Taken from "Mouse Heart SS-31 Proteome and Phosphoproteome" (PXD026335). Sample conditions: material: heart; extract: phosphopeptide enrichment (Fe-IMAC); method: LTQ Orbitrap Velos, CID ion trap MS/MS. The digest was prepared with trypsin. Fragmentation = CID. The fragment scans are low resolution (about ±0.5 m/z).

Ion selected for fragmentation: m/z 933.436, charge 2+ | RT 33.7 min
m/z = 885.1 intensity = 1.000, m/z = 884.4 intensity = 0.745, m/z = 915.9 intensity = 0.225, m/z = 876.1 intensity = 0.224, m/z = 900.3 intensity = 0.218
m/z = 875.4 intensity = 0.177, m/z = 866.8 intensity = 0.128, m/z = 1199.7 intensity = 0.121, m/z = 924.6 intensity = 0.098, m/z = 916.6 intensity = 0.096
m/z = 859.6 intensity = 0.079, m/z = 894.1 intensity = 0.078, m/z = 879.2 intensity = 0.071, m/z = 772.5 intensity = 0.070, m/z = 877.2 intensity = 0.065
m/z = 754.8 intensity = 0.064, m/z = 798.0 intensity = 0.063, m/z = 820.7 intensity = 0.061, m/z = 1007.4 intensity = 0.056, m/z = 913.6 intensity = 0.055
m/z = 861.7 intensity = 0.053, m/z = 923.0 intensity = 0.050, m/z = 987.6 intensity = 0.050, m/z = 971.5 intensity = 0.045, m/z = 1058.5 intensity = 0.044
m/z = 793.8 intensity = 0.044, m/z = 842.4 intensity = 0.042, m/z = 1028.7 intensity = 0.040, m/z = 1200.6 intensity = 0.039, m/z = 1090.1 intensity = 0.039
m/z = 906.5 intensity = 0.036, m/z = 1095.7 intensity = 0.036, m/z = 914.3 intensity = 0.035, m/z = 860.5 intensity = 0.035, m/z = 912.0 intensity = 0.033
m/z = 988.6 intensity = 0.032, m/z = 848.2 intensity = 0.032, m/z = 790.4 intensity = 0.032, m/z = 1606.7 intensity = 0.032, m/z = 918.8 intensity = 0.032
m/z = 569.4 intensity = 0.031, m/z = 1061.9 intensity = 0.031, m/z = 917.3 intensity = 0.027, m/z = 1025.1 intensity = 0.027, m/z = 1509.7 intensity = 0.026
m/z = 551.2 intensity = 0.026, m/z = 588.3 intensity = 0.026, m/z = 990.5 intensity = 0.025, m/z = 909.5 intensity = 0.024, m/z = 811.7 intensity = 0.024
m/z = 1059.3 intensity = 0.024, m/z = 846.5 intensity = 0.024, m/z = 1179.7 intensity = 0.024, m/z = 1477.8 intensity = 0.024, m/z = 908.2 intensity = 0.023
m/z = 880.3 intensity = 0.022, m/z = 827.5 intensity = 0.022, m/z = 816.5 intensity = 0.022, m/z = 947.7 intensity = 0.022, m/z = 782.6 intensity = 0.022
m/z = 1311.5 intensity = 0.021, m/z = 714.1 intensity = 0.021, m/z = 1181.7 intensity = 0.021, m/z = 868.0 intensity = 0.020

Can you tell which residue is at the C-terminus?
Lysine, i.e. K.

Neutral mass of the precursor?
1864.857 Da, obtained as 2 × (m/z − 1.00728).

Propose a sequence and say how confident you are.
* LGTGGGGS[+79.9663]PDKSPSAQELK (98%)

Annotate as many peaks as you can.
569.4: b8-H3PO4 | 588.3: y5 | 772.5: y7 | 798.0: y16^2 | 842.4: y8-NH3 | 859.6: y8 | 860.5: y8+i | 884.4: precursor-H3PO4^2 | 909.5: b11-H3PO4 | 924.6: precursor-H2O^2 | 987.6: y9 | 988.6: y9+i | 990.5: b11-NH3 | 1007.4: b11 | 1181.7: y11-H2O | 1199.7: y11 | 1200.6: y11+i | 1477.8: b16 | 1606.7: b17

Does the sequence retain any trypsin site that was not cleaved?
Cleavage was missed after K11, for a total of 1.